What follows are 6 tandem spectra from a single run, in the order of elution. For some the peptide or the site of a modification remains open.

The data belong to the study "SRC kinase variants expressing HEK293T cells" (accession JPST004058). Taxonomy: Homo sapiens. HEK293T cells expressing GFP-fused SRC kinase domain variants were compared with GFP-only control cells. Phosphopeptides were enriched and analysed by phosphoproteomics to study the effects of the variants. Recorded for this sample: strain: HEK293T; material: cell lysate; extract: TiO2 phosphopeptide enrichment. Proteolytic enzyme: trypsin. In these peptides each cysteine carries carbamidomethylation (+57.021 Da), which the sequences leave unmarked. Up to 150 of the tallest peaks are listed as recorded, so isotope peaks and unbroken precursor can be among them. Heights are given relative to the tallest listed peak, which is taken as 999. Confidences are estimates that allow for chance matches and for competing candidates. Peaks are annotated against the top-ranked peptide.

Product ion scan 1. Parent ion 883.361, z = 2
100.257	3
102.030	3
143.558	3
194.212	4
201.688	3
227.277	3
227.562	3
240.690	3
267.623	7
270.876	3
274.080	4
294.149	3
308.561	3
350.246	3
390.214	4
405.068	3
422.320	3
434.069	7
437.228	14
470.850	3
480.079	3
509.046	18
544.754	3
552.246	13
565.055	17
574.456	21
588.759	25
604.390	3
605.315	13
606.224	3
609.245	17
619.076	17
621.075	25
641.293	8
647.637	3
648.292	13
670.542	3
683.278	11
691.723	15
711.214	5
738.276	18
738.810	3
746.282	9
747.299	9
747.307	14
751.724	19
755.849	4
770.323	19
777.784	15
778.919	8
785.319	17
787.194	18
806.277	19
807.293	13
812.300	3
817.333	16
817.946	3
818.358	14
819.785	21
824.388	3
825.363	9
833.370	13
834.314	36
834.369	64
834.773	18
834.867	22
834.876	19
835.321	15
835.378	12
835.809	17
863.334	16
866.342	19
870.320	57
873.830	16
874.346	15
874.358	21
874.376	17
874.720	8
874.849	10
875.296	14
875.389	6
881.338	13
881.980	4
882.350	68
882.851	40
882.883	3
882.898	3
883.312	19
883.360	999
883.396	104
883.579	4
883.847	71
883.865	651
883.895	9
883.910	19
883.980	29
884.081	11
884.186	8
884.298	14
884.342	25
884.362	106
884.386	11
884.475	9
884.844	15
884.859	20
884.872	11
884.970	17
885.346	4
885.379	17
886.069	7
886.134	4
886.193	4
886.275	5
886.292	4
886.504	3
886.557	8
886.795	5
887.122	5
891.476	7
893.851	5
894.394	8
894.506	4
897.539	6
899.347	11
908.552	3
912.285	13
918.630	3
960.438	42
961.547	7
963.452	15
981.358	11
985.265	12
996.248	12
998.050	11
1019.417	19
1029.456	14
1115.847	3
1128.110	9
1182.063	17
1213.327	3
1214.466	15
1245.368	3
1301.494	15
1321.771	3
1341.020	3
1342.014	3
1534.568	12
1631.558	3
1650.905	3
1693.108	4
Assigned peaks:
ion	m/z
b6	552.246
y6	648.292
b8	806.277
precursor-H3PO4^2+	834.369
precursor-H3PO4^2+ iso1	834.867
precursor-H3PO4^2+ iso1	834.876
precursor-H3PO4^2+ iso2	835.378
precursor-H2O^2+	874.358
precursor^2+	883.360
b9-NH3	886.292
y9	960.438
y10-H3PO4	1029.456
y11	1214.466
y12	1301.494
Top candidate: HGGVNSSS[+79.9663]PNTGNQDSK (80%); or HGGVNSS[+79.9663]SPNTGNQDSK (5%)
The peaks do not settle the modification site.

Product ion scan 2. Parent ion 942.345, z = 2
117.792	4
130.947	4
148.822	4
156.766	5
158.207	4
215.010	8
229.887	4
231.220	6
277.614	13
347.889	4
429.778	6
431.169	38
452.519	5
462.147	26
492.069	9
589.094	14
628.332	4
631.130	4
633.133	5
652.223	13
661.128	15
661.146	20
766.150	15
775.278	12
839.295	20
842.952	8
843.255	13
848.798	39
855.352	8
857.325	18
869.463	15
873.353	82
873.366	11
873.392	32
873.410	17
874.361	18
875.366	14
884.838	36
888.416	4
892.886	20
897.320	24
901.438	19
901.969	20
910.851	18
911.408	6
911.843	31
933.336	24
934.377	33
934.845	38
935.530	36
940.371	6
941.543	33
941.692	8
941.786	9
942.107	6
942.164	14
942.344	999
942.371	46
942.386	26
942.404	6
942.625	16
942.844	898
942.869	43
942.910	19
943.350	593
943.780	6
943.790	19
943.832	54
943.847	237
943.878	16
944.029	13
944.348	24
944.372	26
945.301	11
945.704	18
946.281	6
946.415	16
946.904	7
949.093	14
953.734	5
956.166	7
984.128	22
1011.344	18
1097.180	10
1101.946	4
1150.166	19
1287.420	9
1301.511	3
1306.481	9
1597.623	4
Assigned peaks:
ion	m/z
b6	431.169
b9	839.295
y8-H2O	855.352
y8	873.353
precursor-H2O^2+	933.336
precursor^2+	942.344
b11	1011.344
b13-CH4SO	1287.420
y12	1306.481
Top candidate: MGGGGAM[+15.9949]NM[+15.9949]GDPY[+79.9663]GSGGQK (55%)

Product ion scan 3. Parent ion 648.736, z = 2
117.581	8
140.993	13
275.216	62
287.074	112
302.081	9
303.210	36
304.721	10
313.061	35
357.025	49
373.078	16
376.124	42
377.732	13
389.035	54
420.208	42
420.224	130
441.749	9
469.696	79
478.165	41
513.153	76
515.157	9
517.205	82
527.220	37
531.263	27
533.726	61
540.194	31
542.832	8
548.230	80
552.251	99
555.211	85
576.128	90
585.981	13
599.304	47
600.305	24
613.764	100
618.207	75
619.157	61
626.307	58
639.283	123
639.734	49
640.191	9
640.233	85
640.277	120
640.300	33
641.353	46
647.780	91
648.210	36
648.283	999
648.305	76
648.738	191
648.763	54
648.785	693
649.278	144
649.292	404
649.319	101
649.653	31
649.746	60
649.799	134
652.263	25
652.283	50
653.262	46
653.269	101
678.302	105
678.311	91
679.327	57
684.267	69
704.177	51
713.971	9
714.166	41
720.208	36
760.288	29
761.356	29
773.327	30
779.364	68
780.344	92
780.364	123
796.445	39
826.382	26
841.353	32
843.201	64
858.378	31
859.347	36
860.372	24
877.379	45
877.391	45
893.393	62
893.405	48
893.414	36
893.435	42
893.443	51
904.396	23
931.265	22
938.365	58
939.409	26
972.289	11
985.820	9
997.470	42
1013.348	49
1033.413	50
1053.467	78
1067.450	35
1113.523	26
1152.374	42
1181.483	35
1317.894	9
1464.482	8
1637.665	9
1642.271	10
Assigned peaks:
ion	m/z
y3	420.224
y8^2+	527.220
y4-H2O	531.263
b4	619.157
precursor-H2O^2+	639.734
precursor^2+	648.738
y5	678.311
y6-H2O	761.356
y6	779.364
y7	893.405
Top candidate: Y[+79.9663]CNTEECLK (90%)
PTMs: phosphorylation on Y1
Intensity explained: 10%
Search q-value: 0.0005

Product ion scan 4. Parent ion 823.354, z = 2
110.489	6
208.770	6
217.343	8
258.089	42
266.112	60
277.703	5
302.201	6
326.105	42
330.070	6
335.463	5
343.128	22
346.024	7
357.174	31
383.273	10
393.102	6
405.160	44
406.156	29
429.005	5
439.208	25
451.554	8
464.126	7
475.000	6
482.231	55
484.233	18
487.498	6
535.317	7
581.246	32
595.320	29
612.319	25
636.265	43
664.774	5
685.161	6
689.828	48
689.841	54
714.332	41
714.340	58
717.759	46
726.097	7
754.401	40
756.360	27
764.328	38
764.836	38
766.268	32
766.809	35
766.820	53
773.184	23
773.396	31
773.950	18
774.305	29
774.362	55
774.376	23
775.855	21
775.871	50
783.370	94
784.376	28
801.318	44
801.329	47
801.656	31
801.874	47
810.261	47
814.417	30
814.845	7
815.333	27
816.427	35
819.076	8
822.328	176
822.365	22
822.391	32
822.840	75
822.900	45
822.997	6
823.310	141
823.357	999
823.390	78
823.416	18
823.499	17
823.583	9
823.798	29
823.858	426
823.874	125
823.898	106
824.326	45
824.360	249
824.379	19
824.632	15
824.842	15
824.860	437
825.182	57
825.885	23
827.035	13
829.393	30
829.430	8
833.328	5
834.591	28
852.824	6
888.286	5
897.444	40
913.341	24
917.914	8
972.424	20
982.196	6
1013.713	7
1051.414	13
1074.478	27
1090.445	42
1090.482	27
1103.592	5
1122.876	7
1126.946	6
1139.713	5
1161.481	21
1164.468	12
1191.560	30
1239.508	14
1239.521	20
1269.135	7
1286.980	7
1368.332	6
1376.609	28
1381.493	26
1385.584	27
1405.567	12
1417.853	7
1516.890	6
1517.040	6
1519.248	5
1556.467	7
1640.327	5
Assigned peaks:
ion	m/z
b3	357.174
y4	482.231
y5	595.320
y10-H2O^2+	636.265
y12^2+	766.809
precursor-H3PO4^2+	774.362
precursor-NH3^2+	814.845
precursor^2+	823.357
b9	1164.468
Top candidate: LQDEANY[+79.9663]HLYGSR (90%)
PTMs: phosphorylation on Y7
Intensity explained: 23%
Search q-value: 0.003

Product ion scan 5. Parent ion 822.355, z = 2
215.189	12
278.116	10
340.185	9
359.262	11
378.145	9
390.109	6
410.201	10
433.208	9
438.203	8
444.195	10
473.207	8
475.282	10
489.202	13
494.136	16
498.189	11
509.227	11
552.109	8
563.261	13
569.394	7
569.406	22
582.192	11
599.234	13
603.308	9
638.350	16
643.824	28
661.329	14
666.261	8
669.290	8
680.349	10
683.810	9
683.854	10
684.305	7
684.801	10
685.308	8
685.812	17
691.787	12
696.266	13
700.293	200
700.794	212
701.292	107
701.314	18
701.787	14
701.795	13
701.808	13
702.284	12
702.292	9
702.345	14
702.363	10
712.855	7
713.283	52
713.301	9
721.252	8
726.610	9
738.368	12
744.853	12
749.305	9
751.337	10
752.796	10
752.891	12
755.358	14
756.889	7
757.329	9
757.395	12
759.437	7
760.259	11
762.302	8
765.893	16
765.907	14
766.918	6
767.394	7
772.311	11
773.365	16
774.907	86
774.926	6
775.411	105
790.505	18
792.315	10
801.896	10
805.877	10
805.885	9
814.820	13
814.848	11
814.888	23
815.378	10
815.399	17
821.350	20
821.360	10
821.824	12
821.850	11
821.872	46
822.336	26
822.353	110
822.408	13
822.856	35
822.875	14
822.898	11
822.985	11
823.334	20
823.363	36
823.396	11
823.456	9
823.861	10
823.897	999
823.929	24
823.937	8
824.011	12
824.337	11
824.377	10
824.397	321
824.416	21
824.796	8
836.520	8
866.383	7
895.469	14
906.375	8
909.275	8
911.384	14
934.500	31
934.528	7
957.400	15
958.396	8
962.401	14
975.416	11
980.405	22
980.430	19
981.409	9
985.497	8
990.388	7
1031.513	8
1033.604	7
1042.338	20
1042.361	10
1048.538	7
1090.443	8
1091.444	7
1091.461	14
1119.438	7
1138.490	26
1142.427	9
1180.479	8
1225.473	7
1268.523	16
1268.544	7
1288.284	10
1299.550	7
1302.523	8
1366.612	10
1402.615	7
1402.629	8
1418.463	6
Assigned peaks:
ion	m/z
b2	278.116
y4	475.282
b4-NH3	489.202
y5	638.350
y10^2+	683.810
y10^2+ iso1	684.305
y10^2+ iso2	684.801
y10^2+ iso3	685.308
y6	767.394
precursor-H3PO4^2+	773.365
y7	895.469
y8	1138.490
y10	1366.612
Top candidate: YNVEY[+79.9663]QEYLQSK (75%); or YNVEYQEY[+79.9663]LQSK (10%)
The peaks do not settle the modification site.

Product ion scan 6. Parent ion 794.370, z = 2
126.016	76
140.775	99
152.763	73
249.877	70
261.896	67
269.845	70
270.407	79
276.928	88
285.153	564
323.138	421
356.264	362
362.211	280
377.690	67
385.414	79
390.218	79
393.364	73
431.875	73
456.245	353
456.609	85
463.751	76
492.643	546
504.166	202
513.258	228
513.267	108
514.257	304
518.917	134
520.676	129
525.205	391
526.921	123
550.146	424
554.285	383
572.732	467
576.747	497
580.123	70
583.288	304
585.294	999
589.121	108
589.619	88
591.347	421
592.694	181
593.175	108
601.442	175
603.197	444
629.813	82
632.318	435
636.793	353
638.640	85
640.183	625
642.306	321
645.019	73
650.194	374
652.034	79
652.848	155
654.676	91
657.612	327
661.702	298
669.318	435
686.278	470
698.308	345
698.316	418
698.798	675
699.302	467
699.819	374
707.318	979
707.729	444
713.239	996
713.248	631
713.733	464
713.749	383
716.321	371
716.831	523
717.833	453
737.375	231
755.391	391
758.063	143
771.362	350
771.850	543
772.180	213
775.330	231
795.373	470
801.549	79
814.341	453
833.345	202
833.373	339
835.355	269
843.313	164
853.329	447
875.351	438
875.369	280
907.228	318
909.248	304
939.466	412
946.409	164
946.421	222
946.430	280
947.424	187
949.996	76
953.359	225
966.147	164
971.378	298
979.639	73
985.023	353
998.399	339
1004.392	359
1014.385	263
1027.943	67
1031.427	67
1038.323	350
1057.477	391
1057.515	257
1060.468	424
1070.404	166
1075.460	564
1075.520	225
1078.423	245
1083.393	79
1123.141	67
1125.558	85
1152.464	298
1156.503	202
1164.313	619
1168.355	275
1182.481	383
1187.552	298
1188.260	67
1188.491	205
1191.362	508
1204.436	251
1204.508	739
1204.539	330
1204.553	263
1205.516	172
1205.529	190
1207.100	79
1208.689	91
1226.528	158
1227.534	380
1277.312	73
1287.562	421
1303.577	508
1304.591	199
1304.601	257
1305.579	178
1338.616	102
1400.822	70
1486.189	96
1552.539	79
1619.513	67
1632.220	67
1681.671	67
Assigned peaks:
ion	m/z
b3	285.153
b5	513.267
b6	642.306
y11-H2O^2+	707.318
y11^2+	716.321
b7-H2O	737.375
b7	755.391
y6	833.345
y7	946.430
y8	1075.460
y9	1204.508
y9 iso1	1205.516
b10	1226.528
y10	1303.577
y10 iso1	1304.591
Top candidate: GVQVEEIY[+79.9663]DLQSK (99%)
PTMs: phosphorylation on Y8
Intensity explained: 14%
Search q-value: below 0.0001